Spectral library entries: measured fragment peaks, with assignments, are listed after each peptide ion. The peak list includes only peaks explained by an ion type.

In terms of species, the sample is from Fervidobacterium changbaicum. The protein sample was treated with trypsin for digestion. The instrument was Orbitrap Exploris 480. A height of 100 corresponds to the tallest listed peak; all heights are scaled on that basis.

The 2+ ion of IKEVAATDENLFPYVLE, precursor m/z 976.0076
> 120.080 / 71 (imm. F)
> 136.075 / 9 (imm. Y)
> 148.060 / 19 (y(1))
> 358.212 / 22 (int LFP)
> 360.192 / 100 (int PYV)
> 473.279 / 23 (int PYVL)
> 541.335 / 12 (b(5))
> 584.373 / 12 (a(6))
> 612.373 / 12 (b(6))
> 620.330 / 54 (y(5))
> 828.446 / 17 (b(8))
> 1071.543 / 25 (b(10))
> 1184.623 / 44 (b(11))
> 1314.669 / 17 (b(12)-NH3)
> 1331.685 / 72 (b(12))
Match probability: 99%

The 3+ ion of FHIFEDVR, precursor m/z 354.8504
> 120.081 / 100 (imm. F)
> 158.092 / 5 (y(1)-NH3)
> 175.118 / 20 (y(1))
> 257.136 / 2 (a(2))
> 274.187 / 34 (y(2))
> 285.134 / 32 (b(2))
> 389.212 / 11 (y(3))
> 398.218 / 25 (b(3))
> 500.247 / 8 (y(4)-H2O)
> 518.252 / 2 (y(4))
> 545.286 / 2 (b(4))
> 789.353 / 2 (b(6))
Match probability: 99%

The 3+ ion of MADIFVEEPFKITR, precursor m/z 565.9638
> 120.081 / 85 (imm. F)
> 175.090 / 67 (a(2))
> 175.119 / 10 (y(1))
> 203.084 / 35 (b(2))
> 276.164 / 10 (y(2))
> 300.156 / 16 (int ADI)
> 318.111 / 48 (b(3))
> 376.186 / 24 (int DIF)
> 381.236 / 15 (y(6) 2+)
> 436.753 / 16 (y(7)-H2O 2+)
> 501.277 / 11 (y(8)-H2O 2+)
> 559.814 / 21 (y(9) 2+)
> 633.347 / 36 (y(10) 2+)
> 761.466 / 100 (y(6))
> 890.513 / 32 (y(7))
> 1019.551 / 85 (y(8))
> 1118.616 / 36 (y(9))
> 1265.682 / 14 (y(10))
Match probability: 99%